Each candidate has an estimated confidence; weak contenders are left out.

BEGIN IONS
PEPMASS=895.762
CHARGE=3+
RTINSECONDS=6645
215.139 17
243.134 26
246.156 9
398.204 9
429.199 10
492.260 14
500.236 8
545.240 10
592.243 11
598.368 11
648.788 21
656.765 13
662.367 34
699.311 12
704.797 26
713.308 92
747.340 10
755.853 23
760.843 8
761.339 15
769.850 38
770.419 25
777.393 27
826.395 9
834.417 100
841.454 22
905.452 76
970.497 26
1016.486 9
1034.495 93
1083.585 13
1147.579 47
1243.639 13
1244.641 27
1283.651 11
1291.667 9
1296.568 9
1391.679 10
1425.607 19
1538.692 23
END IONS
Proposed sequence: IENQQGM(+15.99)HNLDEIIEAGDGIM(+15.99)VAR (very likely)
Theoretical neutral mass: 2684.2534 Da | Intensity explained: 84% | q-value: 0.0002 | Protein match: Pyruvate kinase (Pyk, O62619) | Location: 274-297 | Protein's organism: Drosophila melanogaster | Precursor neutral mass: 2684.264 Da | Order taken from the database: I1-E2, N3-D11, G19-I20, M21-V22, A23-R24
Interpreted peaks:
215.139	a(2)
243.134	b(2)
246.156	y(2)
492.260	y(4)
598.368	y(6)-CH4SO
648.788	b(11)++
662.367	y(6)
704.797	b(12)-NH3++
713.308	b(12)++
760.843	b(13)-H2O++
761.339	b(13)-NH3++
769.850	b(13)++
770.419	y(8)-CH4SO
777.393	y(7)
826.395	b(14)++
834.417	y(8)
841.454	y(9)-CH4SO
905.452	y(9)
970.497	y(10)-CH4SO
1016.486	y(10)-H2O
1034.495	y(10)
1083.585	y(11)-CH4SO
1147.579	y(11)
1243.639	y(12)-NH3
1296.568	b(11)
1425.607	b(12)
1538.692	b(13)

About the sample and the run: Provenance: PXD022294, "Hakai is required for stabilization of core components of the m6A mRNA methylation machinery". Organism(s): Drosophila melanogaster. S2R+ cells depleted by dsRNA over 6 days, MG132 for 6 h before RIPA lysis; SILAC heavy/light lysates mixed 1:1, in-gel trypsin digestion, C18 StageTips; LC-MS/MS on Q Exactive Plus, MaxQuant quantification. Proteins were subjected to digestion with trypsin. Run on Q Exactive Plus, fragmented with HCD.